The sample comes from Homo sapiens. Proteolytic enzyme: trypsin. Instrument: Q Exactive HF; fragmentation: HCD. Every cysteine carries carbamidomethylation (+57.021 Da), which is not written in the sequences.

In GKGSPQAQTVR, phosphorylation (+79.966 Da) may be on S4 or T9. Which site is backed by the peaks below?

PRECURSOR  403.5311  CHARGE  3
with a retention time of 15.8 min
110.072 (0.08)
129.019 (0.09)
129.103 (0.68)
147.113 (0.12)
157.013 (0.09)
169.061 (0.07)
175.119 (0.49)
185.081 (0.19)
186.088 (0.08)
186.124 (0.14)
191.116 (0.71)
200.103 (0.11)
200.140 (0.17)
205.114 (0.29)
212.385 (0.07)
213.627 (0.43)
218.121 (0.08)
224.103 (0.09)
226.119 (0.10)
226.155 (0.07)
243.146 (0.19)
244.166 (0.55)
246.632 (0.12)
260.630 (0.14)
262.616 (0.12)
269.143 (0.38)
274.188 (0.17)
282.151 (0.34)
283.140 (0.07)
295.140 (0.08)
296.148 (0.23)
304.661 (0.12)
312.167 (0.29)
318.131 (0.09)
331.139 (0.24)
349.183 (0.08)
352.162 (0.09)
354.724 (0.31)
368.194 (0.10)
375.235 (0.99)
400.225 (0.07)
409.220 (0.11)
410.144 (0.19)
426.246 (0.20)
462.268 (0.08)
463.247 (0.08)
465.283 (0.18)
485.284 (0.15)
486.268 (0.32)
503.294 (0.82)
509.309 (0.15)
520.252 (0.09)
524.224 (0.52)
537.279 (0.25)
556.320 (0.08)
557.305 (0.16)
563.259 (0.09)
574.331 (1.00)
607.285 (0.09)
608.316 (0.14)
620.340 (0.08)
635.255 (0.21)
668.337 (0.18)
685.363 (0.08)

Judged by y3 at 375.235, y4 at 503.294 and y5 at 574.331, the fit is to S4 and not to T9. S4 is the site: GKGS[+79.9663]PQAQTVR.

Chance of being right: 0.99
Matched peaks: y1 (175.119); b2 (186.124); int(QA) (200.103); b5-H3PO4++ (205.114); b3-NH3 (226.119); b3 (243.146); b6-H3PO4++ (269.143); y2 (274.188); b7-H3PO4++ (304.661); b4-H3PO4 (312.167); b6++ (318.131); y3 (375.235); y7++ (400.225); b5-H3PO4 (409.220); b4 (410.144); y9-H3PO4++ (463.247); y4-H2O (485.284); y4-NH3 (486.268); y4 (503.294); b6-H3PO4 (537.279); y5-H2O (556.320); y5-NH3 (557.305); y5 (574.331); b7-H3PO4 (608.316); b6 (635.255); y6-NH3 (685.363)